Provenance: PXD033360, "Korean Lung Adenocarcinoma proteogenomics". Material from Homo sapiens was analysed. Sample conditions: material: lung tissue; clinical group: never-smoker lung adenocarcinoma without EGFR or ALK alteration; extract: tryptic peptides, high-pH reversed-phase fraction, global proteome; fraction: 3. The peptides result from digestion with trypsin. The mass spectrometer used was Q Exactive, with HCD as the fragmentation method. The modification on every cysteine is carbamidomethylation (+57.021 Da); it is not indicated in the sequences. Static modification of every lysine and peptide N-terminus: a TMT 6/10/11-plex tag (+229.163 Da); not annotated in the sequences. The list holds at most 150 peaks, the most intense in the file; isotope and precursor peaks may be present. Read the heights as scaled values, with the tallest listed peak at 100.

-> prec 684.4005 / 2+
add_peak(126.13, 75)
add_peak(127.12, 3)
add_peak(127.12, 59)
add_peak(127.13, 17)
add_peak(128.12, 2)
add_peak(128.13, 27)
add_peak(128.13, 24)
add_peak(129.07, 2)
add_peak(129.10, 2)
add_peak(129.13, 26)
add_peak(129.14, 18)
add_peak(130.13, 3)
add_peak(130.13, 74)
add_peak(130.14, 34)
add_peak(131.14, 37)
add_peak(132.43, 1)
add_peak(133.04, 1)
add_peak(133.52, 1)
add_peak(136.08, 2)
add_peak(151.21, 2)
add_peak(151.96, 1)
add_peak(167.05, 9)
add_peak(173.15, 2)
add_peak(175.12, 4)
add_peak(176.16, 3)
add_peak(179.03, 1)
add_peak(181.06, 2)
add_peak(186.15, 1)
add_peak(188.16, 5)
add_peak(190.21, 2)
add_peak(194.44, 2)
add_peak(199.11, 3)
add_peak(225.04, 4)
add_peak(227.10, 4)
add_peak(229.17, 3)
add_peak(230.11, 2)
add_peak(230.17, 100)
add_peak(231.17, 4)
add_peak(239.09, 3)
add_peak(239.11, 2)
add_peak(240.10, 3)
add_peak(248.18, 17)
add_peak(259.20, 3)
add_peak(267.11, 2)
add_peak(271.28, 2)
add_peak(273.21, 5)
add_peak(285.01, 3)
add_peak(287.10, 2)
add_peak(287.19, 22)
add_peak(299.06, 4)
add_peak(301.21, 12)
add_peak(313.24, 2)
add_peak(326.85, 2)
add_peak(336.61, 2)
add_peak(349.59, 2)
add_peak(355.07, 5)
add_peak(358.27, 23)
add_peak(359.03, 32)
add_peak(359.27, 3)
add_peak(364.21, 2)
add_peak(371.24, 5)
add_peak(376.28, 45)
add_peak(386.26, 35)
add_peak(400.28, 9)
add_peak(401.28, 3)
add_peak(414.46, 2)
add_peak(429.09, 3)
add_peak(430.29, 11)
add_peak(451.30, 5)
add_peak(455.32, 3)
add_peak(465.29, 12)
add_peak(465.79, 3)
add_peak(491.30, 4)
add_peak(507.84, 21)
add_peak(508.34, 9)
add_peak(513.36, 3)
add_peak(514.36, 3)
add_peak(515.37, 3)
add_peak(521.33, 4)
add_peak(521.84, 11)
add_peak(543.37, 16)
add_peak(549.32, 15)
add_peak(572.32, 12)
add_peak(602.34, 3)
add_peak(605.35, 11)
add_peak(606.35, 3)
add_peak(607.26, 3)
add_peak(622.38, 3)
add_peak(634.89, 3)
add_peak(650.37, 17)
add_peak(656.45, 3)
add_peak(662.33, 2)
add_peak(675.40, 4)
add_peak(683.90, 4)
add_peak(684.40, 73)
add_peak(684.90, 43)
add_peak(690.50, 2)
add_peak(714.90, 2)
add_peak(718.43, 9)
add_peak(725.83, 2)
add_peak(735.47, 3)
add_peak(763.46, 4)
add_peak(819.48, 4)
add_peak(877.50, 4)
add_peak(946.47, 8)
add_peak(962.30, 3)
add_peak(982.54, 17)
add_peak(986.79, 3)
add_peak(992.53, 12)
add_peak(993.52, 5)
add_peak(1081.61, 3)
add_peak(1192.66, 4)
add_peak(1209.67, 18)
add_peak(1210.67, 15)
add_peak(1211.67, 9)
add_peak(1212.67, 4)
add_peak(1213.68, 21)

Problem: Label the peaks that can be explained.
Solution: 376.28 y1, 491.30 y2, 605.35 y3, 718.43 y4, 819.48 y5, 982.54 y6, 1081.61 y7, 287.19 b1, 386.26 b2, 549.32 b3, 650.37 b4, 763.46 b5, 877.50 b6, 992.53 b7, 259.20 a1, 358.27 a2, 521.33 a3, 622.38 a4, 675.40 parent-H2O^2, 684.40 parent^2, 136.08 imm Y, 230.17 whole tag, 126.13 reporter, 127.12 reporter, 127.12 reporter, 127.13 reporter, 128.12 reporter, 128.13 reporter, 128.13 reporter, 129.13 reporter, 129.14 reporter, 130.13 reporter, 130.13 reporter, 130.14 reporter, 131.14 reporter, 231.17 whole tag 13C, 359.27 a2 13C, 606.35 y3 13C, 684.90 parent^2 13C, 993.52 b7 13C

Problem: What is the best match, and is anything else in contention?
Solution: {"GVYTLNDK": "confident"}

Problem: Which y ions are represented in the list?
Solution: y1, y2, y3, y4, y5, y6 and y7.

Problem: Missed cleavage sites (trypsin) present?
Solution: No missed sites.

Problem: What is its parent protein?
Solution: Haptoglobin (HP, P00738), residues 64 to 71; the same sequence is also encoded elsewhere (other genes: 1).

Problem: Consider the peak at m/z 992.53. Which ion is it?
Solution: m/z 992.53, ion b7, the first 7 residues (GVYTLND), charge 1+.